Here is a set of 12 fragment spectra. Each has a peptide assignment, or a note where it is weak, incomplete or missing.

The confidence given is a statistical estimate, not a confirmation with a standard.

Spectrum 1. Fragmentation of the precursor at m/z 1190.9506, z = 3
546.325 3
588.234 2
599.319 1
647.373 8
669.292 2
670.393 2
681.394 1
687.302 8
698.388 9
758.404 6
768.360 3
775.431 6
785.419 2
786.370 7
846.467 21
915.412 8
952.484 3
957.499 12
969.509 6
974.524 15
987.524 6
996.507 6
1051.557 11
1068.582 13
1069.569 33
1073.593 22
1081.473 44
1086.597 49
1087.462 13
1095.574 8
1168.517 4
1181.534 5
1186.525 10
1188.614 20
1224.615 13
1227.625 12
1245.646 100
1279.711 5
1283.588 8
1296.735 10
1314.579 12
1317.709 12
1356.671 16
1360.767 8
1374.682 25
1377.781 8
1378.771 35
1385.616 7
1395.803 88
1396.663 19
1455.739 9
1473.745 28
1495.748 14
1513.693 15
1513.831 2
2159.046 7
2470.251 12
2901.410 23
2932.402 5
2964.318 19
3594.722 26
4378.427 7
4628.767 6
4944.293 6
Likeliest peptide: AGNLLFVSGQVPLVPETM[Oxidation]EVVEGDVQAQTAQSLK
Confidence: 0.90
Marked peaks: y5+ = 546.325, b6-NH3+ = 599.319, y6+ = 647.373, b7-NH3+ = 698.388, y7-NH3+ = 758.404, y7+ = 775.431, b8-NH3+ = 785.419, y8+ = 846.467, y9-NH3+ = 957.499, b10-H2O+ = 969.509, y9+ = 974.524, b10+ = 987.524, b11-H2O+ = 1068.582, b11-NH3+ = 1069.569, y10+ = 1073.593, b11+ = 1086.597, y11+ = 1188.614, y12-H2O+ = 1227.625, y12+ = 1245.646, b13-NH3+ = 1279.711, b13+ = 1296.735, y13+ = 1374.682, b14-H2O+ = 1377.781, b14-NH3+ = 1378.771, b14+ = 1395.803, y14-H2O+ = 1455.739, y14+ = 1473.745

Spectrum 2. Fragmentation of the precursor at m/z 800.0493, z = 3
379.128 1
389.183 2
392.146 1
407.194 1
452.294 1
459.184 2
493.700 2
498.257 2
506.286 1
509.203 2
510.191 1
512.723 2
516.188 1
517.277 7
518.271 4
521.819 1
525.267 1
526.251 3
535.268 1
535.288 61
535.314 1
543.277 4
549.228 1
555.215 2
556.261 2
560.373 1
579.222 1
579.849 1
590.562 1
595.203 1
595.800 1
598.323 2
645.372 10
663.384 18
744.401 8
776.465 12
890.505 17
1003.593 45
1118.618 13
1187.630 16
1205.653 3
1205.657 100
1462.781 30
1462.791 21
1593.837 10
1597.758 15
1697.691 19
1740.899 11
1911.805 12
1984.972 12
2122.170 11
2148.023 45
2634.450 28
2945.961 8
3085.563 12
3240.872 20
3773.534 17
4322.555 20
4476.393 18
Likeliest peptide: SYYDEFMGSISDINLKPYQK
Confidence: 0.99
Marked peaks: internal-PYQ = 389.183, internal-DEF = 392.146, y4-H2O+ = 517.277, y4+ = 535.288, y5+ = 663.384, y6+ = 776.465, y7+ = 890.505, y8+ = 1003.593, y9+ = 1118.618, y10-H2O+ = 1187.630, y10+ = 1205.653, y13+ = 1462.791, y14+ = 1593.837, y15+ = 1740.899, y17+ = 1984.972, y18+ = 2148.023

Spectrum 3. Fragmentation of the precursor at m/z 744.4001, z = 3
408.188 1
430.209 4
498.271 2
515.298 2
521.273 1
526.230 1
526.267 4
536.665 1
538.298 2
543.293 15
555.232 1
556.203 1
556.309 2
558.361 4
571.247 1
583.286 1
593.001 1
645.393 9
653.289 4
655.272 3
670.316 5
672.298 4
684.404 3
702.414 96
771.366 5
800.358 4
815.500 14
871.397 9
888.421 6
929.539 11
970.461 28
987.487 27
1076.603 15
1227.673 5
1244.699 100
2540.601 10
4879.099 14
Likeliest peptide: VAQENQFAVPAFNIGSGQILK
Confidence: 0.90
Marked peaks: internal-PAFN = 430.209, internal-PAFNI = 543.293, y5+ = 558.361, y6+ = 645.393, b6-NH3+ = 653.289, b6+ = 670.316, y7-H2O+ = 684.404, y7+ = 702.414, b7-NH3+ = 800.358, y8+ = 815.500, b8-NH3+ = 871.397, b8+ = 888.421, y9+ = 929.539, b9-NH3+ = 970.461, b9+ = 987.487, y10+ = 1076.603, y12-NH3+ = 1227.673, y12+ = 1244.699

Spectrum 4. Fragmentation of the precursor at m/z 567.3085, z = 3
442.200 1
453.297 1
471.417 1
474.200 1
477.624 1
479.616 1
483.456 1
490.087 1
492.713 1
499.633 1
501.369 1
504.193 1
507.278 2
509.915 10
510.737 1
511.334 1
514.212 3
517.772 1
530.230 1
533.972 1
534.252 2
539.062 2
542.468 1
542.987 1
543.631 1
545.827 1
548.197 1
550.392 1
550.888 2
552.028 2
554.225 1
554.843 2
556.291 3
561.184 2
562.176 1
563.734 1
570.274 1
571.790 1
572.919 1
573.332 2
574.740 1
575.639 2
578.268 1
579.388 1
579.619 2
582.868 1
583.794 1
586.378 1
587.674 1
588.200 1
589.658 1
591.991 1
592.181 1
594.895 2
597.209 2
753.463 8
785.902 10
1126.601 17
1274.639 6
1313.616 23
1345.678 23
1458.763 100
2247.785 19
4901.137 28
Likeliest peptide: LQIAYGGEDLEHVKK
Confidence: 0.90
Marked peaks: y4+ = 511.334, y10++ = 556.291, y6+ = 753.463, y11+ = 1274.639, y12+ = 1345.678, y13+ = 1458.763

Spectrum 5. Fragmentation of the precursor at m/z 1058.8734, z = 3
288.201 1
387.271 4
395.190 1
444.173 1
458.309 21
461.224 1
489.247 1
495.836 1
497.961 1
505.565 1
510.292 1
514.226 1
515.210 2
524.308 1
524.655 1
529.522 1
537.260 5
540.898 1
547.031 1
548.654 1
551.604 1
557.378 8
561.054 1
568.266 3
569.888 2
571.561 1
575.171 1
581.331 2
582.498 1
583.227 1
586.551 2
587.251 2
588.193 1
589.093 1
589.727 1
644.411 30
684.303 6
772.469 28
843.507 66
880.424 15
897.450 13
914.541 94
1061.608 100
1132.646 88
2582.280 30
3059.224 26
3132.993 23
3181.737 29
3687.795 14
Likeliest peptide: ALEAANMTIEDIDLVEANEAFAAQSVAVIR
Confidence: 0.90
Marked peaks: y2+ = 288.201, y3+ = 387.271, internal-EANE = 444.173, y4+ = 458.309, y5+ = 557.378, y6+ = 644.411, b7-NH3+ = 684.303, y7+ = 772.469, y8+ = 843.507, b9-H2O+ = 897.450, y9+ = 914.541, y10+ = 1061.608, y11+ = 1132.646

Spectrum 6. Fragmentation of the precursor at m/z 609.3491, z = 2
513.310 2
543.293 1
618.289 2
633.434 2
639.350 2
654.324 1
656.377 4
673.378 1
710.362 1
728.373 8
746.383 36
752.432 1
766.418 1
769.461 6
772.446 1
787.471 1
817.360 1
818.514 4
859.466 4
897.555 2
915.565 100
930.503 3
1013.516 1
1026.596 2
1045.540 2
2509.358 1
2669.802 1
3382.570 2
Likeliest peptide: SSQPGQFIIIK
Confidence: 0.90
Marked peaks: internal-PGQFI = 543.293, y5+ = 633.434, internal-PGQFII = 656.377, y7+ = 818.514, y8+ = 915.565, y9-NH3+ = 1026.596

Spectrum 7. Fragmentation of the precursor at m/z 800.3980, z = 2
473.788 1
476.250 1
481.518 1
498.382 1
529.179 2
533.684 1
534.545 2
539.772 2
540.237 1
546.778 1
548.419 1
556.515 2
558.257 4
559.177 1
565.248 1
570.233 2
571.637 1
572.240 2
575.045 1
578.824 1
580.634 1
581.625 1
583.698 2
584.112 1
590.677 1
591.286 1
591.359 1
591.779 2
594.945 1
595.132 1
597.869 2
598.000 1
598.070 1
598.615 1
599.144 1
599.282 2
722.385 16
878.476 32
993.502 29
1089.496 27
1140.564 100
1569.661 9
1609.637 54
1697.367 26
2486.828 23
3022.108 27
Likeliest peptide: MTNLFDGVSFIAER
Confidence: 0.90
Marked peaks: internal-TNLF = 476.250, y6+ = 722.385, y8+ = 878.476, y9+ = 993.502, y10+ = 1140.564

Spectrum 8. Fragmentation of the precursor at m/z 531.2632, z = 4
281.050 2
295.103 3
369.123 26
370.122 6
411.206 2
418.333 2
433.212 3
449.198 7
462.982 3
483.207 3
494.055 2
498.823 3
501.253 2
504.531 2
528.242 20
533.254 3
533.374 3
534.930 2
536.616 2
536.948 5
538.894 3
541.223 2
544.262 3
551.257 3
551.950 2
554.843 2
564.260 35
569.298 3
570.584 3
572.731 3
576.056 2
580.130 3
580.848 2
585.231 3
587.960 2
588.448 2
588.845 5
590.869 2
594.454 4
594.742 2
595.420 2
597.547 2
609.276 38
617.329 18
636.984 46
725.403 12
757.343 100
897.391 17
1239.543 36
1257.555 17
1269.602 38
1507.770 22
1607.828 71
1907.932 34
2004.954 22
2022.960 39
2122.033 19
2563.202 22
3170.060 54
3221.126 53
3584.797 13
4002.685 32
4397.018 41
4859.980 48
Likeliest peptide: VDGQDPIKAWEEHNENLK
Confidence: 0.90
Marked peaks: y7-H2O++ = 433.212, y13+++ = 536.616, y5+ = 617.329, internal-PIKAWE = 725.403, y10+ = 1269.602, y13+ = 1607.828, y16+ = 1907.932, y17-H2O+ = 2004.954, y17+ = 2022.960, precursor+ = 2122.033

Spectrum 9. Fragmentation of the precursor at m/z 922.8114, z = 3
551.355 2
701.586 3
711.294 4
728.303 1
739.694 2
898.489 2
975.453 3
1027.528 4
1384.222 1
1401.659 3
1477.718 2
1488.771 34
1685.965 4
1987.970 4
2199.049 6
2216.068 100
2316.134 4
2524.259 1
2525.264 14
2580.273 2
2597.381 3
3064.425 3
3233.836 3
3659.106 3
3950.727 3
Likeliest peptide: AVAPLVPMGANAGEPHNIEMQTHILR
Confidence: 0.60
Marked peaks: b6+ = 551.355, y7+ = 898.489, y8+ = 1027.528, y12+ = 1488.771, y18+ = 1987.970, y20-NH3+ = 2199.049, y20+ = 2216.068, y23+ = 2525.264

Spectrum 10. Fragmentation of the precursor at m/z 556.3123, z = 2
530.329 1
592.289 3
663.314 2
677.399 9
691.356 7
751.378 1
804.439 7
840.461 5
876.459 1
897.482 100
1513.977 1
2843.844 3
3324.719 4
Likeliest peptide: TLGYFAQLAK
Confidence: 0.90
Marked peaks: y5+ = 530.329, y6+ = 677.399, y7+ = 840.461, b8-H2O+ = 876.459, y8+ = 897.482

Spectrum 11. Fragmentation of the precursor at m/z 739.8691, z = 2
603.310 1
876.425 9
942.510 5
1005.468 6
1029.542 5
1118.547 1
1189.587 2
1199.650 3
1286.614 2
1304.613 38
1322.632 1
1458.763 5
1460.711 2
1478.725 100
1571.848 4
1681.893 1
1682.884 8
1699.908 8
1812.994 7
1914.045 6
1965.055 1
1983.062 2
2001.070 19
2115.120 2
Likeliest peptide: SSVMSIRDEIADR
Confidence: 0.90
Marked peaks: y5+ = 603.310, b8+ = 876.425, b9+ = 1005.468, b10+ = 1118.547, b11+ = 1189.587, b12-H2O+ = 1286.614, b12+ = 1304.613, precursor+ = 1478.725

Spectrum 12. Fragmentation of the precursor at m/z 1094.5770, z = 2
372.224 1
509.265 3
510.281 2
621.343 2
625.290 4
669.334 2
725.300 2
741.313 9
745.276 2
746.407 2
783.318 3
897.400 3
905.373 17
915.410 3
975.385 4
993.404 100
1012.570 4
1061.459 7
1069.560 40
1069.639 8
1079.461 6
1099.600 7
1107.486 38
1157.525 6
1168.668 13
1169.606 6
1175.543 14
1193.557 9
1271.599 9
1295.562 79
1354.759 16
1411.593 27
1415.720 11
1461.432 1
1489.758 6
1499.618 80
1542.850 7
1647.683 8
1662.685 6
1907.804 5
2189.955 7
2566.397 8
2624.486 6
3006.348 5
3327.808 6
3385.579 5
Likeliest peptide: YNIVEEDLLSAEIEVVPAGK
Confidence: 0.60
Marked peaks: y4+ = 372.224, y10+ = 1012.570, y11+ = 1099.600, b13+ = 1489.758

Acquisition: Sample: Clostridioides difficile 630. Experimental condition: strain: 630; method: 15N metabolic labelling; ZIC-HILIC fractionation; nanoLC FT-ICR MS/MS. Proteins were cut into peptides with trypsin.